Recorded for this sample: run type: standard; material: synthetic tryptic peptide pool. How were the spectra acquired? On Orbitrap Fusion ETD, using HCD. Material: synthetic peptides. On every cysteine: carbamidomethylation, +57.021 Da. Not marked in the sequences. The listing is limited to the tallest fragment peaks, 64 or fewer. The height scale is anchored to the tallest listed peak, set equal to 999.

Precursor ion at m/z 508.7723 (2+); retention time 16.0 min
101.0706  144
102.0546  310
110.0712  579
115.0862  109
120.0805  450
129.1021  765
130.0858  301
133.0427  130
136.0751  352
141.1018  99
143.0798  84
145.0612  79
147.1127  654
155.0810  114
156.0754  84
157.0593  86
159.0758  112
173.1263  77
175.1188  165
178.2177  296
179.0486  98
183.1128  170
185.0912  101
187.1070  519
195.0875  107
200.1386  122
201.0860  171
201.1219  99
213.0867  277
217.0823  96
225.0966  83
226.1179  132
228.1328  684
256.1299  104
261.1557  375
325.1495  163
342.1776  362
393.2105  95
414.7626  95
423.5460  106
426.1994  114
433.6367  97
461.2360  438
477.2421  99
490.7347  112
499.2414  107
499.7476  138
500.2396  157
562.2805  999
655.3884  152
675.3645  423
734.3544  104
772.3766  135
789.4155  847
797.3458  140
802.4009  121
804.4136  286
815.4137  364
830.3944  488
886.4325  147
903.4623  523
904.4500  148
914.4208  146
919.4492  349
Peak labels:
ion	m/z
y1	147.1127
y2	261.1557
y4	461.2360
y5	562.2805
y6	675.3645
y7	789.4155
y8	903.4623
b2	228.1328
b3	342.1776
y1-H2O	129.1021
y1-NH3	130.0858
y7-NH3	772.3766
y8-NH3	886.4325
b3-NH3	325.1495
a2	200.1386
internal-AE	201.0860
Imm-E	102.0546
Potential peptides:
* LNNLTAENK	99%
Modified residues: none; Theoretical neutral mass: 1015.5298 Da; Precursor mass error: +0.2 ppm; Bond coverage: 7 of 8; Neutral mass: 1015.530 Da